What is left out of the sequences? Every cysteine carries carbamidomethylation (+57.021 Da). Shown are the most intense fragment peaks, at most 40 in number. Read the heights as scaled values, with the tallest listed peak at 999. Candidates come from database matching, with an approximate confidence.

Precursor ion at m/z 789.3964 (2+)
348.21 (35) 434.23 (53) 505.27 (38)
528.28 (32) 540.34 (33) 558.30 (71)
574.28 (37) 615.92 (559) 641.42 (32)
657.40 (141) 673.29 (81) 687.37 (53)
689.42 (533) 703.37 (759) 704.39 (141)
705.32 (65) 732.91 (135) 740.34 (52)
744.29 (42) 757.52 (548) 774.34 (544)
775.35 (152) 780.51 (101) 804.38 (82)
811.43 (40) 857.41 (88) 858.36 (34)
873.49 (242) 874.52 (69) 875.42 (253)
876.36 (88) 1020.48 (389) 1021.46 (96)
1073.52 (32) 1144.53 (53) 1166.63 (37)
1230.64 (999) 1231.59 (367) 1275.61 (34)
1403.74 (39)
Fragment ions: y3 +MQR 434.23 | y4 +A 505.27 | y6 +PT 703.37 | y7 +A 774.34 | y8 +V 873.49 | y9 +M[Oxidation] 1020.48 | y11 +PI 1230.64 | y11^2 615.92 | y12^2 +M[Oxidation] 689.42 | y13^2 +S 732.91 | b3 +ISM[Oxidation] 348.21 | b5 +PI 558.30 | b6 +M[Oxidation] 705.32 | b7 +V 804.38 | b8 +A 875.42 | b10 +PT 1073.52 | b11 +A 1144.53 | b12 +M 1275.61 | b13 +Q 1403.74 | b5-H2O 540.34 | b6-H2O 687.37 | b8-H2O 857.41 | prec-H2O^2 780.51 | y6 isotope 704.39 | y7 isotope 775.35 | b8-H2O isotope 858.36 | y8 isotope 874.52 | b8 isotope 876.36 | y9 isotope 1021.46 | y11 isotope 1231.59
Top hit: ISM[Oxidation]PIM[Oxidation]VAPTAMQR 0.99
Elemental formula: C66H116N18O20S3 | Theoretical neutral mass: 1576.7775 Da | Error: +0.4 ppm | Share of listed intensity explained: 85% | Bond coverage: 11 of 13 | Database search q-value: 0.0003 | Neutral mass: 1576.778 Da

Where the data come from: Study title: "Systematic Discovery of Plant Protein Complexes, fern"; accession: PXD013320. This one is from Ceratopteris richardii. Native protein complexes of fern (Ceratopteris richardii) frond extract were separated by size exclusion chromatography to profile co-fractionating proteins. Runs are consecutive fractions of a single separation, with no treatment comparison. Sample details: run type: fraction series; material: frond extract; extract: native extract, size exclusion chromatography. Proteolytic enzyme: trypsin. The peptides were measured on Orbitrap Fusion. Fragment m/z values are accurate only to about 0.5.